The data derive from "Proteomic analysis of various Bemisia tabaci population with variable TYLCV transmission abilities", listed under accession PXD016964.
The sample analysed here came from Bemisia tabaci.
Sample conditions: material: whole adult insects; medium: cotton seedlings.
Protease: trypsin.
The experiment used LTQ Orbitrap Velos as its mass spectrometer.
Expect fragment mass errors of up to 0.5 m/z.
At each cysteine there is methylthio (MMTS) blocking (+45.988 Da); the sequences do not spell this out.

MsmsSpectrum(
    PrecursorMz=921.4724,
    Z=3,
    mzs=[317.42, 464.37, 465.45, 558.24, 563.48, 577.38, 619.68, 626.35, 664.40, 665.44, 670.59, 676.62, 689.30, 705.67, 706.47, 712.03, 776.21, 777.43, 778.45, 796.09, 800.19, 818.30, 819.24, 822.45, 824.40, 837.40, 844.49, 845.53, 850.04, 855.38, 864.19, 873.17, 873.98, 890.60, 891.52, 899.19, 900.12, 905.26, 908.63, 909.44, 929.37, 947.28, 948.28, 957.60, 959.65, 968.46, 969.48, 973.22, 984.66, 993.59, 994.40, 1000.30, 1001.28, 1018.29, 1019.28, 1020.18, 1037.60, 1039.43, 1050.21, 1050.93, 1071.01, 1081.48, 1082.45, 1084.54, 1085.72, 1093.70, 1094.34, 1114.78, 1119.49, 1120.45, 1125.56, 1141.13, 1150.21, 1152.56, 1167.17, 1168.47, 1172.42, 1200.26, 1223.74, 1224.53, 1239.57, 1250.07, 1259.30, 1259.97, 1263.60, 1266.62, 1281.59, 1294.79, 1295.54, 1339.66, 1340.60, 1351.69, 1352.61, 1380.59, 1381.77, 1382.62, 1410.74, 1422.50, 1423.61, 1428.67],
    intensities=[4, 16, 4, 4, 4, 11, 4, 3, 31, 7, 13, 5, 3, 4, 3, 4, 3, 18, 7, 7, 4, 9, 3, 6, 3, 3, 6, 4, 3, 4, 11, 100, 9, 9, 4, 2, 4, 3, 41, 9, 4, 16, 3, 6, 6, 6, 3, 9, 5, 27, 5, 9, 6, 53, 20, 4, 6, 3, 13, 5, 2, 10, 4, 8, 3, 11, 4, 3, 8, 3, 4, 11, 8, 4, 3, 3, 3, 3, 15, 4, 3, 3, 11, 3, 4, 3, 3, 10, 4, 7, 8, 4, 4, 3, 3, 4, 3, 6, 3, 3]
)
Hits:
- ELDAM[Oxidation]LEEAPGPINFTQLLSLFAAR (confident, 98%)
Modifications: oxidation on M5
Molecular formula: C124H196N30O39S
Calculated mass: 2761.3997 Da
Backbone bonds with an ion: 16 of 24
Protein: EF-hand domain-containing protein (BEMITA_LOCUS13021, A0A9P0FA61)
Assignments:
464.37 y4
577.38 y5
664.40 y6
777.43 y7
890.60 y8
1119.49 y10
1266.62 y11
1380.59 y12
796.09 y14^2+
824.40 y15^2+
908.63 y17^2+
973.22 y18^2+
1037.60 y19^2+
689.30 b6
818.30 b7
947.28 b8
1172.42 b11
1382.62 b13
993.59 b18^2+
1050.21 b19^2+
1093.70 b20^2+
1150.21 b21^2+
1223.74 b22^2+
1259.30 b23^2+
1294.79 b24^2+
929.37 b8-18
1000.30 b9-18
1141.13 b21-18^2+
864.19 y16-18^2+ or b16-18^2+
873.17 y16^2+ or b16^2+
1018.29 b9 or y9
465.45 y4 iso1
665.44 y6 iso1
778.45 y7 iso1
819.24 b7 iso1
891.52 y8 iso1
948.28 b8 iso1
1001.28 b9-18 iso1
1120.45 y10 iso1